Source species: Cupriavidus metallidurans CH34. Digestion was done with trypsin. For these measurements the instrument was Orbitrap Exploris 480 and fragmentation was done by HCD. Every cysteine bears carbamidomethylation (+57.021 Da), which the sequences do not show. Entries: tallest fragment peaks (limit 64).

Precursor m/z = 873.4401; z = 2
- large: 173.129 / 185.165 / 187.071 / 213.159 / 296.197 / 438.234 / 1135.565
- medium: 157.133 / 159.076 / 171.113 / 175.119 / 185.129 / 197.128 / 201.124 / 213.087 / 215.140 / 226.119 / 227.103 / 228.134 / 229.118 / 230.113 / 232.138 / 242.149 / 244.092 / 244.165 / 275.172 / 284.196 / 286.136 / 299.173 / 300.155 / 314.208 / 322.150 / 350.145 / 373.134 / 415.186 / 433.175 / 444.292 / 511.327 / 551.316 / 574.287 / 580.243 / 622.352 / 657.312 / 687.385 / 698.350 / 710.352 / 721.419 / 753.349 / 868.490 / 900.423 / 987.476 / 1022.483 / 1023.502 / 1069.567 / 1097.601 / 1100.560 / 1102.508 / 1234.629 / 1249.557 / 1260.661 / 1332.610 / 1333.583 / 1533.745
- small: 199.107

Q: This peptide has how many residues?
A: 16 residues long.

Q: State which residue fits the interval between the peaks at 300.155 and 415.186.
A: Taking the difference yields 115.031, in agreement with aspartate (D), residue mass 115.027.

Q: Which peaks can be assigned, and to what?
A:
  275.172 y3
  438.234 y4
  551.316 y5
  622.352 y6
  721.419 y7
  868.490 y8
  1097.601 y10
  1260.661 y11
  187.071 b2
  300.155 b3
  415.186 b4
  201.124 y2-NH3
  159.076 a2

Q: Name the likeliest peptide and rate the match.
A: GEIDAYTQFVAIYGAK
Reliability: 99%
Another precursor seems to contribute: VLAGGLVIGGEYGDGVLR (2+, m/z 872.98): y1 175.119, b2 213.159, b3 284.196, y4 444.292, b6 511.327, y10 1022.483, y11 1135.565